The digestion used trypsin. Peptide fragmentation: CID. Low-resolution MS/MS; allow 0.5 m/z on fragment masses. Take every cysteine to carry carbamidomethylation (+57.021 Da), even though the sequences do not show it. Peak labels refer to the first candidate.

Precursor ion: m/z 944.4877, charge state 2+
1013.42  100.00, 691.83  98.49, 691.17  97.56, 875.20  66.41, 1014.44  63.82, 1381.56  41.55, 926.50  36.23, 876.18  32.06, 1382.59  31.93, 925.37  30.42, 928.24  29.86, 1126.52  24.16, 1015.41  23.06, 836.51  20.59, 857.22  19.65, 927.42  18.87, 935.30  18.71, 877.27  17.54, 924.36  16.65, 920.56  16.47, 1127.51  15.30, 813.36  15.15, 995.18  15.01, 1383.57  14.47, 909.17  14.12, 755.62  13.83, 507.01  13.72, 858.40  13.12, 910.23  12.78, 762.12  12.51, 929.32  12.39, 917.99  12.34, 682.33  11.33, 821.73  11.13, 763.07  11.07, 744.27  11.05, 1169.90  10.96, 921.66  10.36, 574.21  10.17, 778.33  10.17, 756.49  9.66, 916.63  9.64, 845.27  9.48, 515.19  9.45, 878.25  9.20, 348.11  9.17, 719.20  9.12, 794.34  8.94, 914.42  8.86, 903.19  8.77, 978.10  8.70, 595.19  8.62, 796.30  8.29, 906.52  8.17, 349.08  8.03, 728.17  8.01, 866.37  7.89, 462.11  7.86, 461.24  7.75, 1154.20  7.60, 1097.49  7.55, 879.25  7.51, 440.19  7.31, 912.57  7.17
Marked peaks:
mz,ion
348.11,y4
461.24,y5
574.21,y6
744.27,y8
845.27,y9
1013.42,y11
1126.52,y12
1381.56,y15
691.83,y15²⁺
813.36,y17²⁺
507.01,b4
762.12,b7
875.20,b8
924.36,y10-H2O
925.37,y10-NH3
857.22,b8-H2O
928.24,b9-H2O
935.30,parent-H2O²⁺
858.40,b8-H2O M+1
876.18,b8 M+1
929.32,b9-H2O M+1
1014.44,y11 M+1
1127.51,y12 M+1
1382.59,y15 M+1
Peptide: DFDEPGTLAPTGLLLGGSK - almost certain
Elemental formula: C84H134N20O29
Monoisotopic mass: 1886.9626 Da
Precursor error: -0.9 ppm
Matched intensity: 56%
Cleavages seen: 9 of 18
Residues the ladder does not order: D1-F2, D3-E4, P5-T7, A9-P10, G12-L13, G16-K19